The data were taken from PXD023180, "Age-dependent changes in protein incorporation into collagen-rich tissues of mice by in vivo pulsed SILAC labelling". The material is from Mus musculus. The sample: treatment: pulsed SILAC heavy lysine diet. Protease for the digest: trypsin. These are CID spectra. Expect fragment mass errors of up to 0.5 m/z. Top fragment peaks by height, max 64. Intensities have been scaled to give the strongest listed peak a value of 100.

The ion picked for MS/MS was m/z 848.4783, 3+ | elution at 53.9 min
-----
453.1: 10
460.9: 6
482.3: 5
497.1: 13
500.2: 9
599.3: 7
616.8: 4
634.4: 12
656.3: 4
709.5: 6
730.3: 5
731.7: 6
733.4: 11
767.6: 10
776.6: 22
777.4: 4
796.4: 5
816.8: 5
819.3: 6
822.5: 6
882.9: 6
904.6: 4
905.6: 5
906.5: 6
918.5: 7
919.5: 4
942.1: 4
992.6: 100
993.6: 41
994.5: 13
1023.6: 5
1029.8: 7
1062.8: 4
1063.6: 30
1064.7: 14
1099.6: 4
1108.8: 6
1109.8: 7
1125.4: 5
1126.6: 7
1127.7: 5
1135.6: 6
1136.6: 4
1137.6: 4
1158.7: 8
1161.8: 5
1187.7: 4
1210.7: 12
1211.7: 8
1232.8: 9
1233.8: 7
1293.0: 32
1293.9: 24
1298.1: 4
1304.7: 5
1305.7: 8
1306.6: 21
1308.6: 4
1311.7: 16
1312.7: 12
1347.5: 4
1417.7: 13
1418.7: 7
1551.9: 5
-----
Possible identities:
1. VETGVLK(+6)P(ox)GMVVTFAPVNVTTEVK(+6) [0.75]
2. VETGVLK(+6)PGM(ox)VVTFAPVNVTTEVK(+6) [0.15]
Protein match: Elongation factor 1-alpha 1 (Eef1a1, P10126); Location: 267-290; Organism: Mus musculus; Neutral mass: 2542.413 Da
Matched peaks (top candidate): 992.6: y9+ | 993.6: y9+ iso1 | 1063.6: y10+ | 776.6: b15++ | 1311.7: y12+ | 1064.7: y10+ iso1 | 497.1: y9++ | 1312.7: y12+ iso1 | 1210.7: y11+ | 733.4: b7+ | 767.6: b15-H2O++ | 1232.8: b12+ | 1305.7: a13+ | 1211.7: y11+ iso1 | 1233.8: b12+ iso1 | 1029.8: y19++ | 599.3: b6+ | 1551.9: b15+ | 482.3: y4+ | 796.4: y7+ | 616.8: b12++ | 656.3: y12++